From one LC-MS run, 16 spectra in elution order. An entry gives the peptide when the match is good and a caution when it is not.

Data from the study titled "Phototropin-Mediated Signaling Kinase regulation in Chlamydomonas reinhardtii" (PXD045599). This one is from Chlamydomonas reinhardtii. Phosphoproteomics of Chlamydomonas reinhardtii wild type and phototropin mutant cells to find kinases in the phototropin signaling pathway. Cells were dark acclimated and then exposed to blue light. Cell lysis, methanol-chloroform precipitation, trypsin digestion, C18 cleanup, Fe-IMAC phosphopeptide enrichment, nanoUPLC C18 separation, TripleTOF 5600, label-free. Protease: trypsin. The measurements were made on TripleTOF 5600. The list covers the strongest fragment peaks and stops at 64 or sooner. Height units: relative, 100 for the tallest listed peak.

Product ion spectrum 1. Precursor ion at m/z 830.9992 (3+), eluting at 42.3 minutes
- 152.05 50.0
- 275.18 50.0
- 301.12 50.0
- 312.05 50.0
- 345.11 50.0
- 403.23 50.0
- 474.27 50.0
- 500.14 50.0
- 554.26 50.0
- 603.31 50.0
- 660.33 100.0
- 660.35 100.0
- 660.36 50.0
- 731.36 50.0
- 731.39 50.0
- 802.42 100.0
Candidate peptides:
1. S[Phospho]IDGGAATESM[Oxidation]DGGDGGDAAGEAGAAGK	0.70
2. SIDGGAATES[Phospho]M[Oxidation]DGGDGGDAAGEAGAAGK	0.10
3. SIDGGAAT[Phospho]ESM[Oxidation]DGGDGGDAAGEAGAAGK	0.05
Protein's organism: Chlamydomonas reinhardtii
Measured neutral mass: 2489.976 Da
Peak identities for the leading candidate:
403.23,y5
474.27,y6 +A
603.31,y7 +E
660.33,y8 +G
731.36,y9 +A
802.42,y10 +A
554.26,b7-H3PO4
301.12,int(DGGA)
345.11,int(DGGD)

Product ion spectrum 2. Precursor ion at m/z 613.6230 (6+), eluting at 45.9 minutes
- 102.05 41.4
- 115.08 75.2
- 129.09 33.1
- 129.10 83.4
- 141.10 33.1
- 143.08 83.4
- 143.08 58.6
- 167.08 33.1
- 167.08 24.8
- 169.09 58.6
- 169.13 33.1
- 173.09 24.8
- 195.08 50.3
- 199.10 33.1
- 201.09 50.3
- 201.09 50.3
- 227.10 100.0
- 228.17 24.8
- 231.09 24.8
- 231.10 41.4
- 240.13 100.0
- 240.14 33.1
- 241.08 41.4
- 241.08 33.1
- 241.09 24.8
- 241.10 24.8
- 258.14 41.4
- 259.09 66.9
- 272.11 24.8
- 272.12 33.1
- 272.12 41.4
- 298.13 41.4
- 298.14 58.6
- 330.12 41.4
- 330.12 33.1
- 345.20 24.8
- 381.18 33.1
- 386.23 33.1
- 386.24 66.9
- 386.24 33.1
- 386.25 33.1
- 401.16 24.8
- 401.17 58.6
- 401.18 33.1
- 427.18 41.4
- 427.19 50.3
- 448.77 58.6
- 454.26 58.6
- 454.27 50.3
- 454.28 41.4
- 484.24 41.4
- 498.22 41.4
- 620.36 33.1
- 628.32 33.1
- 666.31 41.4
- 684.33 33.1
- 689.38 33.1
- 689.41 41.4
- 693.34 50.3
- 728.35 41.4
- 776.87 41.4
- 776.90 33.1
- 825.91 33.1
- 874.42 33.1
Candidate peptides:
1. AAEEPAEEKEPEPVKEPS[Phospho]PPAEDEDERPKPAAK	0.90
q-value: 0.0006
Protein's organism: Chlamydomonas reinhardtii
Measured neutral mass: 3675.694 Da
Peak identities:
386.24,y4
448.77,y8 2+
628.32,y11 2+ +DED
728.35,y13 2+ +AE
776.87,y14 2+ +P
143.08,b2 +AA
272.12,b3 +E
401.17,b4 +E
498.22,b5 +P
684.33,y12-NH3 2+

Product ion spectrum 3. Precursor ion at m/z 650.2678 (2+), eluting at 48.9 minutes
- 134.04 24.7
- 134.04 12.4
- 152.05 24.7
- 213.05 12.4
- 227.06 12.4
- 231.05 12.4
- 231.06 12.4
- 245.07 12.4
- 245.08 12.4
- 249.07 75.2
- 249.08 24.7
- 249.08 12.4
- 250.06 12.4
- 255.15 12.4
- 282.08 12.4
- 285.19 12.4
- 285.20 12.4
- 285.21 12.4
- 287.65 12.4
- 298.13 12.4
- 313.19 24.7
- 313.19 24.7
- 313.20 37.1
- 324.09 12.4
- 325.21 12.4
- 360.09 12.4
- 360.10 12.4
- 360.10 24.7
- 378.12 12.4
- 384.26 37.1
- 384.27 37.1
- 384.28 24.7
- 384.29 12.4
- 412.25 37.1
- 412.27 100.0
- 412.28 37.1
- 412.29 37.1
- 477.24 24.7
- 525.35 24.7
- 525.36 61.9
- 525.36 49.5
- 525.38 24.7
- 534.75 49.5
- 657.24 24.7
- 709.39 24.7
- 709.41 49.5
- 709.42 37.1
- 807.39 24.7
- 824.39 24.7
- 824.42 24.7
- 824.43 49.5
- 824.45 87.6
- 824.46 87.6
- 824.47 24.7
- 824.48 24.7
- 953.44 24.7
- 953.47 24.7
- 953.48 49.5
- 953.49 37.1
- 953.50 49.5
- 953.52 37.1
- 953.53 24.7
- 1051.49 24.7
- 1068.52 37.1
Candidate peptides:
1. RGVVLS[Phospho]DDEDD	0.99
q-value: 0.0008
Protein's organism: Chlamydomonas reinhardtii
Measured neutral mass: 1298.521 Da
Peak identities:
134.04,y1 +D
249.08,y2 +D
378.12,y3 +E
313.20,b3 +RGV
412.27,b4 +V
525.35,b5 +L
231.06,y2-H2O
360.10,y3-H2O
709.39,b7-H3PO4
824.43,b8-H3PO4
953.47,b9-H3PO4
477.24,b9-H3PO4 2+
534.75,b10-H3PO4 2+
285.20,a3
384.27,a4

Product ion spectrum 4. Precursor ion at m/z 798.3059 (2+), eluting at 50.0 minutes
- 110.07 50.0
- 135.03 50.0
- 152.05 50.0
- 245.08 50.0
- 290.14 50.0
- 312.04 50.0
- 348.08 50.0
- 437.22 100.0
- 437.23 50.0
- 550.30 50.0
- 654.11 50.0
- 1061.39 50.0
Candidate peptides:
1. DALHLEDS[Phospho]DDDDR	0.90
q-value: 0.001
Protein's organism: Chlamydomonas reinhardtii
Measured neutral mass: 1594.597 Da
Peak identities:
290.14,y2 +DR
437.22,b4
550.30,b5 +L
1061.39,y9-H3PO4

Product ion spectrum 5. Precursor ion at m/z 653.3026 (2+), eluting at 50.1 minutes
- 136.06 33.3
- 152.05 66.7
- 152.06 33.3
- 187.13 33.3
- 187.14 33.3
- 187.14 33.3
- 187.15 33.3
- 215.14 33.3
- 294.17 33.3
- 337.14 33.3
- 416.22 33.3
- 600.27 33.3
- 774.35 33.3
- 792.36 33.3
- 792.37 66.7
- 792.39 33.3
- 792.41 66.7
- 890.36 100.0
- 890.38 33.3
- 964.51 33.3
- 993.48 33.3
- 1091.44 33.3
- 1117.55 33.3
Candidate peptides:
1. TLSNPTGSSS[Phospho]FK	0.20
2. TLSNPTGSS[Phospho]SFK	0.15
3. TLSNPTGS[Phospho]SSFK	0.15
4. TLSNPT[Phospho]GSSSFK	0.10
Measured neutral mass: 1304.591 Da
Peak identities for the leading candidate:
890.36,y8
1091.44,y10 +SN
215.14,b2 +TL
416.22,b4 +SN
792.39,y8-H3PO4
993.48,y10-H3PO4
187.14,a2

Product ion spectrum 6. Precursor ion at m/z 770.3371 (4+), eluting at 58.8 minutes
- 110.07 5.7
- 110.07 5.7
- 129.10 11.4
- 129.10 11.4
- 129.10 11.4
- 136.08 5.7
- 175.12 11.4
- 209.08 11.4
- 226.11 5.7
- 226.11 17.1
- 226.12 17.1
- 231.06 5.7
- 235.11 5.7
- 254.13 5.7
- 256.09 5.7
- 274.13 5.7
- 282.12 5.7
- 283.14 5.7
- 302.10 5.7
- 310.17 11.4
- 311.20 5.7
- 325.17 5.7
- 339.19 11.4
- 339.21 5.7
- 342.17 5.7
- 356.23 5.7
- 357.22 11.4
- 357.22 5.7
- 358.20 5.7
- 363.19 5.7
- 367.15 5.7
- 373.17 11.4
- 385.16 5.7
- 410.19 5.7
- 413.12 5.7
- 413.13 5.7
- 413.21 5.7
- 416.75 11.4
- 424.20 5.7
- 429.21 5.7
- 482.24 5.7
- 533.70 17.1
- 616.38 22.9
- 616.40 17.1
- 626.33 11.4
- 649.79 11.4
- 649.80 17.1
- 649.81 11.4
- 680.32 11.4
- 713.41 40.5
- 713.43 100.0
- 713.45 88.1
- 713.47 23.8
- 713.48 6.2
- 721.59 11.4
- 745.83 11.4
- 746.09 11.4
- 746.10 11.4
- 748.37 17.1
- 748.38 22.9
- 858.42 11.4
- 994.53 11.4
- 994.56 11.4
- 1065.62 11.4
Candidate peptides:
1. DKGGAAKDDES[Phospho]S[Phospho]YVEDDAASGHPGALLSR	0.55
2. DKGGAAKDDESS[Phospho]Y[Phospho]VEDDAASGHPGALLSR	0.15
3. DKGGAAKDDES[Phospho]SY[Phospho]VEDDAASGHPGALLSR	0.15
Protein's organism: Chlamydomonas reinhardtii
Measured neutral mass: 3077.319 Da
Peak identities for the leading candidate:
175.12,y1 +R
616.38,y6
713.43,y7 +P
357.22,y7 2+
994.53,y10 +SGH
626.33,y13 2+ +DAA
748.37,y15 2+ +ED
429.21,b5
357.22,y3-H2O
416.75,y8-H2O 2+
226.12,b2-H2O
283.14,b3-H2O
482.24,b6-H2O
363.19,b8-H2O 2+
745.83,p-H3PO4 4+
282.12,int(SGH)
302.10,int(DDA)
110.07,immonium H
136.08,immonium Y

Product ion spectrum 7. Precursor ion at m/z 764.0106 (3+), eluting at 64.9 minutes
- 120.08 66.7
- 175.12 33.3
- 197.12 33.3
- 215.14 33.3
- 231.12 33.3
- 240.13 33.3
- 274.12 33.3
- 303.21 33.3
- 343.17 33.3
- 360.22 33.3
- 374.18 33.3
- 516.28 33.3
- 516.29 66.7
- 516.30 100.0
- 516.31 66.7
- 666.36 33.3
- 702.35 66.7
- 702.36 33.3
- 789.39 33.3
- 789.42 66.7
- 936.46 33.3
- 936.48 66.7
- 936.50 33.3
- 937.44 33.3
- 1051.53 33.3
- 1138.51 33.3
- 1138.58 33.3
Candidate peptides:
1. LTGKHETS[Phospho]SMSDFSWGVANR	0.25
2. LTGKHETSS[Phospho]MSDFSWGVANR	0.25
3. LTGKHET[Phospho]SSMSDFSWGVANR	0.20
4. LTGKHETSSMS[Phospho]DFSWGVANR	0.15
Measured neutral mass: 2289.010 Da
Peak identities for the leading candidate:
175.12,y1 +R
516.29,y5
702.36,y6 +W
789.39,y7 +S
936.46,y8 +F
1138.51,y10 +SD
215.14,b2 +LT
666.36,b6
343.17,y3-NH3

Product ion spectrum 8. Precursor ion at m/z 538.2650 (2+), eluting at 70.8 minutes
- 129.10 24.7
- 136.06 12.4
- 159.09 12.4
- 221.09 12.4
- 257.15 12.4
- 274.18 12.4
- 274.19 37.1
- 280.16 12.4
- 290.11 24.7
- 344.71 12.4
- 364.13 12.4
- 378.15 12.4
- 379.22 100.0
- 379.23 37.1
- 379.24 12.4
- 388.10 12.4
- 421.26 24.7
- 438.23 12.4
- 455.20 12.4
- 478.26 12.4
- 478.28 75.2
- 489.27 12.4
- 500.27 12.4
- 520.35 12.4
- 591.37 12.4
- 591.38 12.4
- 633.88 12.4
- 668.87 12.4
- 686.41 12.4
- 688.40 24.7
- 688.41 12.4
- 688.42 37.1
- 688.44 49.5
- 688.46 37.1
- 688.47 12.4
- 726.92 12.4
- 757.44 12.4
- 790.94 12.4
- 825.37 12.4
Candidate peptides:
1. GYS[Phospho]PIGFVR	0.90
Measured neutral mass: 1074.515 Da
Peak identities:
421.26,y3 +FVR
478.28,y4 +G
591.37,y5 +I
688.42,y6 +P
388.10,b3 +GYS[Phospho]
757.44,y7-H3PO4
379.23,y7-H3PO4 2+
489.27,p-H3PO4 2+
378.15,int(S[Phospho]PI)

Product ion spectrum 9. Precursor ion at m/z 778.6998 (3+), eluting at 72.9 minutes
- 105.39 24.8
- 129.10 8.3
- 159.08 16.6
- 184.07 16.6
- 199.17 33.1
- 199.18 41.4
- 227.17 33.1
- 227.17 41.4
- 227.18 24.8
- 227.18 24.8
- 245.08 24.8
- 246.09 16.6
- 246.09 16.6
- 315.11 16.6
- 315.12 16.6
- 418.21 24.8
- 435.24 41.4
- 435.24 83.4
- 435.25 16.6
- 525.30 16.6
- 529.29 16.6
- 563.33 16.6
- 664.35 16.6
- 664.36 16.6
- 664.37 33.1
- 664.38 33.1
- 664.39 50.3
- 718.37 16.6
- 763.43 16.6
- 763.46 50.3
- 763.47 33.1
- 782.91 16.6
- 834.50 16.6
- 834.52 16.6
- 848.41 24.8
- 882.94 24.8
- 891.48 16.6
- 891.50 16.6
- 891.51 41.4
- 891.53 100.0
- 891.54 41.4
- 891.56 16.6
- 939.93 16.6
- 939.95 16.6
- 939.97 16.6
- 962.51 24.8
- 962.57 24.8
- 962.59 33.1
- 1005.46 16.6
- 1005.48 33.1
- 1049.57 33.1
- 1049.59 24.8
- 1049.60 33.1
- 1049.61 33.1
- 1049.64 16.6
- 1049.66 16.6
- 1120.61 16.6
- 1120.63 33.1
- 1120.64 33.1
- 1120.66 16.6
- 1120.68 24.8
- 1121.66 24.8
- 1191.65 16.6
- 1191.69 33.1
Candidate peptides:
1. LLMNS[Phospho]MEDEAASAGAVTKPYR	0.99
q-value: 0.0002
Protein's organism: Chlamydomonas reinhardtii
Measured neutral mass: 2333.078 Da
Peak identities:
435.24,y3 +PYR
563.33,y4 +K
664.37,y5 +T
763.43,y6 +V
834.50,y7 +A
891.50,y8 +G
1049.57,y10 +SA
525.30,y10 2+
1120.61,y11 +A
1191.65,y12 +A
718.37,y14 2+ +DE
848.41,y16 2+ +ME
227.18,b2 +LL
418.21,y3-NH3
939.93,y18-H3PO4 2+
1005.46,y19-H3PO4 2+
199.18,a2

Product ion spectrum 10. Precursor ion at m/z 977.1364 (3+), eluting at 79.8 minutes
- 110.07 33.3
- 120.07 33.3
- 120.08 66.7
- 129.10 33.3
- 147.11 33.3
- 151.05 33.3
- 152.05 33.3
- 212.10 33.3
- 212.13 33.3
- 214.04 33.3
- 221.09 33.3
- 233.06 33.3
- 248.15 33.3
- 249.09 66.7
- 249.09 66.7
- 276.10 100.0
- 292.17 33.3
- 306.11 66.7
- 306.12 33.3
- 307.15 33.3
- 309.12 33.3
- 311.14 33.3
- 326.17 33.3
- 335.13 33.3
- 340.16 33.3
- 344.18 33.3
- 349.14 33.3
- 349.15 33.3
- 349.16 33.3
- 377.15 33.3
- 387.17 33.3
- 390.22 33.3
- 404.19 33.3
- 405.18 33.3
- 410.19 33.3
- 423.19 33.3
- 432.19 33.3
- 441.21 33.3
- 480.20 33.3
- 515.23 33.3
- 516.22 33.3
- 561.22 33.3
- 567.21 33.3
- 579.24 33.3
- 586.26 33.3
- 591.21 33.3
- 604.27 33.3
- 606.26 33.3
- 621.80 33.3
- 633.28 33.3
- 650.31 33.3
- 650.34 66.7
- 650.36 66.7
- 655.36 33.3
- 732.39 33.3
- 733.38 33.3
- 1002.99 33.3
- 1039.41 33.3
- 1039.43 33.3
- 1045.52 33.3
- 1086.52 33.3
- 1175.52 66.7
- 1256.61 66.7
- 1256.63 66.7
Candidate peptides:
1. TM[Oxidation]GAGYAGAENPVFYKPNTFM[Oxidation]FLGDAK	0.90
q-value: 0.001
Protein's organism: Chlamydomonas reinhardtii
Measured neutral mass: 2928.387 Da
Peak identities:
650.36,y6
1045.52,y9 +TFM[Oxidation]
1256.61,y11 +PN
1002.99,y17 2+
249.09,b2 +TM[Oxidation]
306.11,b3 +G
377.15,b4 +A
1039.41,b11
733.38,y7-CH4SO
120.08,immonium F

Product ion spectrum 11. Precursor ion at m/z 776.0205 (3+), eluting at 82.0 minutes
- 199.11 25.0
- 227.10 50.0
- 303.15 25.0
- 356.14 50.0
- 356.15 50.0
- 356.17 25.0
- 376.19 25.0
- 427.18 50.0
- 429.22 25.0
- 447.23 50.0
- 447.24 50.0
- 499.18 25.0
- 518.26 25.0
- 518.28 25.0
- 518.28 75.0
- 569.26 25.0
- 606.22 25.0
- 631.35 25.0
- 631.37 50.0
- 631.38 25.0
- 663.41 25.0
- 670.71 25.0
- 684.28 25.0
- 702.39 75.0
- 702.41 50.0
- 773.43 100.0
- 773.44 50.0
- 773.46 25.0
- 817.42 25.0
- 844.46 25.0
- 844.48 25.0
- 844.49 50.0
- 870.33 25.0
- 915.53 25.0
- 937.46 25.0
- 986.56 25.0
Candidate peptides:
1. AASS[Phospho]MDLDNPEEAAAAALAANSR	0.45
2. AAS[Phospho]SMDLDNPEEAAAAALAANSR	0.45
Protein's organism: Chlamydomonas reinhardtii
Measured neutral mass: 2325.040 Da
Peak identities for the leading candidate:
376.19,y3 +NSR
447.23,y4 +A
518.26,y5 +A
631.35,y6 +L
702.39,y7 +A
773.43,y8 +A
844.46,y9 +A
986.56,y11 +AA
429.22,y4-H2O
356.14,int(PEE)
427.18,int(PEEA)
569.26,int(PEEAAA)

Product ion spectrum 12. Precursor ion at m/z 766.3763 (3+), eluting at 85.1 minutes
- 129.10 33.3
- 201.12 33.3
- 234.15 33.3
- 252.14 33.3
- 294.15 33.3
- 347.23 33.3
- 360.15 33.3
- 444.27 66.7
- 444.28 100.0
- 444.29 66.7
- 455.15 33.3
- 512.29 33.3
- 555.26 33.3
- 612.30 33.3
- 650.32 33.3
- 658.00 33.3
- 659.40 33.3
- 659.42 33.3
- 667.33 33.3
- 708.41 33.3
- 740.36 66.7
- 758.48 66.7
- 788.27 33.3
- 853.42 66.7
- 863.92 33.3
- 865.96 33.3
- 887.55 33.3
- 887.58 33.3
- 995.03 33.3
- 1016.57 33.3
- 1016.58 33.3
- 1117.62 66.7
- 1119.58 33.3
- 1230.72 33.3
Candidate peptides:
1. ISS[Phospho]TVS[Phospho]FGQLTEEVSKPLSK	0.35
2. ISST[Phospho]VS[Phospho]FGQLTEEVSKPLSK	0.25
3. IS[Phospho]STVS[Phospho]FGQLTEEVSKPLSK	0.15
4. ISS[Phospho]T[Phospho]VSFGQLTEEVSKPLSK	0.10
Protein's organism: Chlamydomonas reinhardtii
Measured neutral mass: 2296.107 Da
Peak identities for the leading candidate:
234.15,y2 +SK
347.23,y3 +L
444.28,y4 +P
659.40,y6 +SK
758.48,y7 +V
444.27,y8 2+ +E
1016.57,y9 +E
1117.62,y10 +T
1230.72,y11 +L
201.12,b2 +IS
865.96,y16-H3PO4 2+

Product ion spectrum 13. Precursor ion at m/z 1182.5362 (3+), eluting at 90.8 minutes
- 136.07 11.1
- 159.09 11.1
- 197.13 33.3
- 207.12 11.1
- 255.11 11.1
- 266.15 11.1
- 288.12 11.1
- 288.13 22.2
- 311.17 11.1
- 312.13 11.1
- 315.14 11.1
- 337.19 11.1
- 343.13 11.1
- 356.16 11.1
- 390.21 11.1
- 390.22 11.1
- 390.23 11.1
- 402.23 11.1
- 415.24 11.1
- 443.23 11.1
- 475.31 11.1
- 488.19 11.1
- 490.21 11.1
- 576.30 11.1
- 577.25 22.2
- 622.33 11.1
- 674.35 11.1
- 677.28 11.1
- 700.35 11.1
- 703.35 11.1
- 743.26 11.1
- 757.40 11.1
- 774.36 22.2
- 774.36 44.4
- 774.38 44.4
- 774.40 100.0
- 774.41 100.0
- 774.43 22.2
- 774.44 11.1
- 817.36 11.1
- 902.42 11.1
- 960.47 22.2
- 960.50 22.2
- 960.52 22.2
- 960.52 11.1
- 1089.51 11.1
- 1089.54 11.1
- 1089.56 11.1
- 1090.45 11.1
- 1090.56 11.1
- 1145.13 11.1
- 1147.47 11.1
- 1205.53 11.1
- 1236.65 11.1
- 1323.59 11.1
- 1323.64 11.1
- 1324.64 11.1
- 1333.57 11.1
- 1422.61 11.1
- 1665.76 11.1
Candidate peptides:
1. LGGSQLM[Oxidation]EDGNSYAPVFASSDS[Phospho]FEWPTWQSR	0.20
2. LGGSQLM[Oxidation]EDGNSYAPVFASS[Phospho]DSFEWPTWQSR	0.15
3. LGGSQLM[Oxidation]EDGNSYAPVFAS[Phospho]SDSFEWPTWQSR	0.15
4. LGGSQLM[Oxidation]EDGNSY[Phospho]APVFASSDSFEWPTWQSR	0.05
Measured neutral mass: 3544.587 Da
Peak identities for the leading candidate:
390.21,y3 +QSR
774.38,y6 +PTW
960.47,y7 +W
1089.51,y8 +E
443.23,b5
703.35,b7 +LM[Oxidation]
1205.53,b12
1422.61,b14-NH3
159.09,immonium W

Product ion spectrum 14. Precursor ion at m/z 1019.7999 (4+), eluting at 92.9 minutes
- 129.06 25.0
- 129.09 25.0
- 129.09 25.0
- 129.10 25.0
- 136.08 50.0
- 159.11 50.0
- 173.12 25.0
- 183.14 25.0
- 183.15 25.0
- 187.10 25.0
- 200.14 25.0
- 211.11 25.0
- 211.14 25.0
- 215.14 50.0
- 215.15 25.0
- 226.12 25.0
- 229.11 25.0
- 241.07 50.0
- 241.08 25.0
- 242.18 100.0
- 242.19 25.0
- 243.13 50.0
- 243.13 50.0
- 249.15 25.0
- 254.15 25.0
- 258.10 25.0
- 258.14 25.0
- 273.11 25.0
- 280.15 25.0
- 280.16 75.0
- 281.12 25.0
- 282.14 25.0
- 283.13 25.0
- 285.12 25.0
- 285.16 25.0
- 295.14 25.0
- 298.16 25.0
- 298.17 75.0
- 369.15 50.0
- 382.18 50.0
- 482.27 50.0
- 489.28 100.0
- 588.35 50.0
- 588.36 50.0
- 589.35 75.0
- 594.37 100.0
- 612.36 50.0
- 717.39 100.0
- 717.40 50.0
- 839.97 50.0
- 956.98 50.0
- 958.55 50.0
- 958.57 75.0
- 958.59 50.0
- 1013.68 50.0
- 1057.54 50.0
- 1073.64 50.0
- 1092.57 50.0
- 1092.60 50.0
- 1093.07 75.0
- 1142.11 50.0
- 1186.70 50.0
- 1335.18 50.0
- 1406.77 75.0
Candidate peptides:
1. EILKQPQSSPLSVEEQVASLYAGTNGYLDKLEVSQVR	0.90
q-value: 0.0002
Protein's organism: Chlamydomonas reinhardtii
Measured neutral mass: 4075.170 Da
Peak identities:
489.28,y4
588.35,y5 +V
717.39,y6 +E
958.57,y8 +KL
1186.70,y10 +LD
1406.77,y12 +GY
956.98,y17 2+
1092.57,y20 2+ +ASL
1142.11,y21 2+ +V
1335.18,y24 2+ +EEQ
243.13,b2 +EI
612.36,b5 +LKQ
594.37,b5-H2O
298.17,b5-NH3 2+
215.14,a2
1093.07,y20 2+ isotope

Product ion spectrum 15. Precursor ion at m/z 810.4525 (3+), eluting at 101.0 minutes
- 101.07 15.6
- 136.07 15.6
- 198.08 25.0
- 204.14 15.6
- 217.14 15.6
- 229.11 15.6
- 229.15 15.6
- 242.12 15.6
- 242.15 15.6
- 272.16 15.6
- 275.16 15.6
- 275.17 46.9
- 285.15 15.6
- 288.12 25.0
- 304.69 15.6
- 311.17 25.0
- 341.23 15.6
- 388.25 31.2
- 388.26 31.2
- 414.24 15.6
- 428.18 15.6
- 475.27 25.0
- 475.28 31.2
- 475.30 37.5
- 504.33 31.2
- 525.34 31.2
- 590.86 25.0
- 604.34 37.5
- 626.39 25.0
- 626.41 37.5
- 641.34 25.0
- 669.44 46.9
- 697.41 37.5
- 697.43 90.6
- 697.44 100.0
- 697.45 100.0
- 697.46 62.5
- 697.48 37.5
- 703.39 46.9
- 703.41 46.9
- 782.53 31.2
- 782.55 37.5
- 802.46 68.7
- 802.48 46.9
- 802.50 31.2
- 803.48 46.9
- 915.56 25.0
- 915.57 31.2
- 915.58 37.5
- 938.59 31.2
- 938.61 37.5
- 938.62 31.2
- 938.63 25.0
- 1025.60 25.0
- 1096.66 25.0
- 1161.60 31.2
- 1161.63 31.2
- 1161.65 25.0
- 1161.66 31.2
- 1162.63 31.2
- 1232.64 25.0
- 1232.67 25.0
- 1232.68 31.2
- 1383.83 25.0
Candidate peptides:
1. RLALATALQSATADMIVVESLAGK	0.99
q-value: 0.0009
Protein's organism: Chlamydomonas reinhardtii
Measured neutral mass: 2428.336 Da
Peak identities:
275.17,y3 +AGK
388.26,y4 +L
475.28,y5 +S
604.34,y6 +E
703.39,y7 +V
802.46,y8 +V
915.56,y9 +I
1161.63,y11 +DM
1232.67,y12 +A
341.23,b3 +RLA
525.34,b5 +LA
626.39,b6 +T
697.43,b7 +A
938.59,b9 +LQ
1025.60,b10 +S
1096.66,b11 +A
669.44,a7
242.15,int(LAG)
272.16,int(SLA)
1162.63,y11 isotope

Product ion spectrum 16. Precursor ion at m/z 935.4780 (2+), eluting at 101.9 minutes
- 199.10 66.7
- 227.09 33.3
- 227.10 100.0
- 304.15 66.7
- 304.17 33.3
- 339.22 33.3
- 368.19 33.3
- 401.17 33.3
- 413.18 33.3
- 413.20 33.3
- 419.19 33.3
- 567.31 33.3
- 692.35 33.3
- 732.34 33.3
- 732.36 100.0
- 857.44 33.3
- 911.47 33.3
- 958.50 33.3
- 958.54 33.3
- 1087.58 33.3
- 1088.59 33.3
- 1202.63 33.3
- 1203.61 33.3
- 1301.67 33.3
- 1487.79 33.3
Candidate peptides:
1. GVPEWVDELLAELDER	0.90
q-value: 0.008
Protein's organism: Chlamydomonas reinhardtii
Measured neutral mass: 1868.941 Da
Peak identities:
419.19,y3 +DER
732.36,y6 +AEL
958.54,y8 +LL
1087.58,y9 +E
1301.67,y11 +VD
857.44,y14 2+ +PEW
401.17,y3-H2O
1088.59,y9 isotope